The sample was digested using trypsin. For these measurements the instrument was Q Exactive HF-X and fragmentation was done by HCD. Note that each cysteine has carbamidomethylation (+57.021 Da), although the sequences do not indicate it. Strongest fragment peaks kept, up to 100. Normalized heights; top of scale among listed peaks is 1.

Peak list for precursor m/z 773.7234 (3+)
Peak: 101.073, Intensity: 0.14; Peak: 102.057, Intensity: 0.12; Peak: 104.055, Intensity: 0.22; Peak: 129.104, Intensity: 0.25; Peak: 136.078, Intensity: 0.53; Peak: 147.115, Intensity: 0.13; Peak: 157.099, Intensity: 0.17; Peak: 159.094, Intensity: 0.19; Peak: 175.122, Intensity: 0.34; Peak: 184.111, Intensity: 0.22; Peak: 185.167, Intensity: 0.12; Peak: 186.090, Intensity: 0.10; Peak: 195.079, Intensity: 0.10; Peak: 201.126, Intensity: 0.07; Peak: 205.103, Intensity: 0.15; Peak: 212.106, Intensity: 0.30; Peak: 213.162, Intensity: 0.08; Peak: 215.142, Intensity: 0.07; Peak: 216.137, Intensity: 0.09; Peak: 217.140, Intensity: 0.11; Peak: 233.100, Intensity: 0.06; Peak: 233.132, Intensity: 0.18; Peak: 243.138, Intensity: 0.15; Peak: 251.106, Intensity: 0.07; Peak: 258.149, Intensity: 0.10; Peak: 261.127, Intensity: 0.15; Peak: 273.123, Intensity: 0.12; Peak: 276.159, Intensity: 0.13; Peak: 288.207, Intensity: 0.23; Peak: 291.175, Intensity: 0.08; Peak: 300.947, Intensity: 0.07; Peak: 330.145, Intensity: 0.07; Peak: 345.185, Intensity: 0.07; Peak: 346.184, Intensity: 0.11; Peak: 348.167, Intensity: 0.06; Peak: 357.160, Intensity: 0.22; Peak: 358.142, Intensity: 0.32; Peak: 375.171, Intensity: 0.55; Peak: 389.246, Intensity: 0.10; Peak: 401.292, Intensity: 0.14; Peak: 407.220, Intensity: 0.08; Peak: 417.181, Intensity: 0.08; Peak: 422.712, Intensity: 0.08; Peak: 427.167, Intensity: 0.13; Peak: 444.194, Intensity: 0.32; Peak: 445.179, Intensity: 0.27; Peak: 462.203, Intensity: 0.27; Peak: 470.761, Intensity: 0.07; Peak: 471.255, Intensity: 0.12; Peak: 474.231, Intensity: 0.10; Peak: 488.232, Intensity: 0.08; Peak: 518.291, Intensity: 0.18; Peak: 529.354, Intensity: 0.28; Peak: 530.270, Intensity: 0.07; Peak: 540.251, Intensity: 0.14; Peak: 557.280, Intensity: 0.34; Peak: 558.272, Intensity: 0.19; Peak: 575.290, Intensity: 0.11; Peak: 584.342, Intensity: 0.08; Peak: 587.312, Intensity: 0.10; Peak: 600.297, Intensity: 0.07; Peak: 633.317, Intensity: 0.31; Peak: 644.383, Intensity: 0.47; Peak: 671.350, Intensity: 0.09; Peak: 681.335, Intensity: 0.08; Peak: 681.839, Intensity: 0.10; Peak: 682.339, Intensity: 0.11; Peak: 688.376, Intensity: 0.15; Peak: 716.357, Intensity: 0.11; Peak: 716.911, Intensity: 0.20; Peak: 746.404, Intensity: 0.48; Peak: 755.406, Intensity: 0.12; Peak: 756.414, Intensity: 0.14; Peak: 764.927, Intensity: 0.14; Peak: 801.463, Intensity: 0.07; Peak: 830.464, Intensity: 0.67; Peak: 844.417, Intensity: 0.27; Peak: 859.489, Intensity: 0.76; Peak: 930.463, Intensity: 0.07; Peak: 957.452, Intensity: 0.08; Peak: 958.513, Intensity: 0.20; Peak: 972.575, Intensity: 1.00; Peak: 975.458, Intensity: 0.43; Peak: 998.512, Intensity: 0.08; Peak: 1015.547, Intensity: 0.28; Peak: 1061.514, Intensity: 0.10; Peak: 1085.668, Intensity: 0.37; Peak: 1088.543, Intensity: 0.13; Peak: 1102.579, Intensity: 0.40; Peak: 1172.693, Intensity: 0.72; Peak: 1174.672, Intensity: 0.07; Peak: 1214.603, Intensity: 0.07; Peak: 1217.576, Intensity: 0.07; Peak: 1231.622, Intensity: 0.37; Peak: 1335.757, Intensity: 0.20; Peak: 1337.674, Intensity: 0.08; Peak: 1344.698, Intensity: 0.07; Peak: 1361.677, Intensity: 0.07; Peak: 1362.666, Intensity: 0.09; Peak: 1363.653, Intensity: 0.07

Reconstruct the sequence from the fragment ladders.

The precursor has m/z 773.7234 and charge 3+, which gives a neutral mass of 2318.148 Da.

y ladder, read from the C-terminal end, beginning with water plus a proton (19.018):
y1 175.122: +156.104 = R
y2 288.207: +113.085 = L/I
y3 401.292: +113.085 = L/I
y4 529.354: +128.062 = Q
y5 644.383: +115.029 = D
y6 830.464: +186.081 = W
y8 1015.547: +185.083 = tentatively A + N, or G + Q, order unknown
y9 1102.579: +87.032 = S
y10 1231.622: +129.043 = E
y11 1344.698: +113.076 = L/I
The last y ion falls 974.46 short of MH+, which corresponds to unidentified residues

b ladder, starting at 1.007 for a proton, read from the N-terminus:
b2 216.137: +215.130 = tentatively K + S, order unknown
b3 345.185: +129.048 = E
b4 474.231: +129.046 = E
b5 587.312: +113.081 = L/I
b6 716.357: +129.045 = E
b7 844.417: +128.060 = Q
b8 975.458: +131.041 = M
b9 1088.543: +113.085 = L/I

Putting the steps together: [215.130]EELEQMLES[185.083]WDQLLR. This is not a full sequence. Any L could be I.

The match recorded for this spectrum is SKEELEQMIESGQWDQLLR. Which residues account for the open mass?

Gap 215.130 -> SK (215.127)
Gap 185.083 -> GQ (185.080)
Its calculated mass is 2318.121 Da, and the precursor gives 2318.148.

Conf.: 99%
Peak identities: 175.122 y1 +R, 288.207 y2 +L, 401.292 y3 +L, 529.354 y4 +Q, 644.383 y5 +D, 830.464 y6 +W, 1015.547 y8 +GQ, 1102.579 y9 +S, 1231.622 y10 +E, 1344.698 y11 +I, 216.137 b2 +SK, 345.185 b3 +E, 474.231 b4 +E, 587.312 b5 +L, 716.357 b6 +E, 844.417 b7 +Q, 422.712 b7++, 975.458 b8 +M, 488.232 b8++, 1088.543 b9 +I, 407.220 y6-NH3++, 470.761 y7-H2O++, 471.255 y7-NH3++, 998.512 y8-NH3, 1214.603 y10-NH3, 957.452 b8-H2O, 600.297 b10-H2O++, 273.123 int SGQ, 101.073 imm(Q), 102.057 imm(E), 104.055 imm(M), 159.094 imm(W)
Looks chimeric with: NPYSIILLDEIEK/2 at m/z 773.93, with 147.115 y1, 212.106 b2, 276.159 y2, 375.171 b3, 389.246 y3, 462.203 b4, 518.291 y4, 575.290 b5, 633.317 y5, 688.376 b6, 746.404 y6, 801.463 b7, 859.489 y7, 972.575 y8, 1172.693 y10, 1335.757 y11